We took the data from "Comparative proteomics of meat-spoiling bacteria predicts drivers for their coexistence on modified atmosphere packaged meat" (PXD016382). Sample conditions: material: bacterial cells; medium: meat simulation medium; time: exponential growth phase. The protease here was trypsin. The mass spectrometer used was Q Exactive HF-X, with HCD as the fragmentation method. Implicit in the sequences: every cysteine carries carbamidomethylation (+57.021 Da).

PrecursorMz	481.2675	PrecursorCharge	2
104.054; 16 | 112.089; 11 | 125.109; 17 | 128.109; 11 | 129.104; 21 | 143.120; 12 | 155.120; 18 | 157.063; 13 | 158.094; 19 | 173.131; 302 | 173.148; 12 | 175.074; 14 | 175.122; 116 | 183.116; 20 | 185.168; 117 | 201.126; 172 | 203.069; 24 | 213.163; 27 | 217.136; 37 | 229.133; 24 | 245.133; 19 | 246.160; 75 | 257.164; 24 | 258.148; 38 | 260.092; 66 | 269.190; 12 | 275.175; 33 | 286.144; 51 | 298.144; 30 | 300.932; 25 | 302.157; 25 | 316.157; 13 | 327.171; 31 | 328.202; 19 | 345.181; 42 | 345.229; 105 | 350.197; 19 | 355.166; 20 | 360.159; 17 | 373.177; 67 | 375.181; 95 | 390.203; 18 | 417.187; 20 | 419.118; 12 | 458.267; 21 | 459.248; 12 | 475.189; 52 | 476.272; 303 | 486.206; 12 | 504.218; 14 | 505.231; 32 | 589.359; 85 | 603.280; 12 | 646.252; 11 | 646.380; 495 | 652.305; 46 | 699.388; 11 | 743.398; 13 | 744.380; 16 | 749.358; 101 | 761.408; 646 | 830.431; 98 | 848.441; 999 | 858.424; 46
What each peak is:
m/z 175.122: y1
m/z 246.160: y2
m/z 345.229: y3
m/z 476.272: y4
m/z 589.359: y5
m/z 646.380: y6
m/z 761.408: y7
m/z 848.441: y8
m/z 201.126: b2
m/z 316.157: b3
m/z 373.177: b4
m/z 158.094: y1-NH3
m/z 229.133: y2-NH3
m/z 328.202: y3-NH3
m/z 459.248: y4-NH3
m/z 743.398: y7-H2O
m/z 744.380: y7-NH3
m/z 830.431: y8-H2O
m/z 183.116: b2-H2O
m/z 298.144: b3-H2O
m/z 355.166: b4-H2O
m/z 173.131: a2
m/z 345.181: a4
m/z 175.074: int. SD-CO
m/z 203.069: int. SD
m/z 245.133: int. LM
m/z 260.092: int. SDG
m/z 286.144: int. DGL
m/z 302.157: int. GLM
m/z 417.187: int. DGLM
m/z 104.054: imm M
m/z 112.089: imm R-NH3
Top hit: ISDGLMVAR
How sure: 0.99
Modified residues: none | Precursor mass error: +14.7 ppm | Share of listed intensity explained: 80% | Cleavages seen: 8 of 8 | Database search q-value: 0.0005 | Neutral mass: 960.520 Da | Order taken from the database: none